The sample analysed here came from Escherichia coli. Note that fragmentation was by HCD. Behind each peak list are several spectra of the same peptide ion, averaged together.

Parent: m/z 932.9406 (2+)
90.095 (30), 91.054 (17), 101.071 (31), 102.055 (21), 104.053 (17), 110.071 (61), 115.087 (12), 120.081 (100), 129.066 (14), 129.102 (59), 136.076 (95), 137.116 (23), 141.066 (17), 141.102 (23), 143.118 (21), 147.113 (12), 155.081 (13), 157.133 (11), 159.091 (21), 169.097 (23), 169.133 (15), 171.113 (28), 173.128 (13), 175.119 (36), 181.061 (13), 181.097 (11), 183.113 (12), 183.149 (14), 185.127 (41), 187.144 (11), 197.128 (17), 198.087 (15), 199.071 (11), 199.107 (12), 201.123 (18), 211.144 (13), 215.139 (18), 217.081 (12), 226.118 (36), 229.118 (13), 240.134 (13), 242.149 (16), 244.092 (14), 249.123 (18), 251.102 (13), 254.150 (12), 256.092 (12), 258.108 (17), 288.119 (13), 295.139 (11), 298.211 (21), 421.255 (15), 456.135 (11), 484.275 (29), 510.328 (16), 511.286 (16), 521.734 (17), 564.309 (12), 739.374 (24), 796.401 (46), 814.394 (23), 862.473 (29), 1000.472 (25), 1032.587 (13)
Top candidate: EFPAGSYLWSQDGEIR[+10.0083], probability 90%
Calculated mass: 1863.8667 Da; Matched intensity: 32%; Bonds covered: 5 of 15
Ions assigned: 101.071 = Imm-Q, 102.055 = a1, 120.081 = Imm-F, 136.076 = Imm-Y, 159.091 = Imm-W, 185.127 = y1, 226.118 = internal PAG, 249.123 = a2, 298.211 = y2, 484.275 = y4, 814.394 = y7, 1000.472 = y8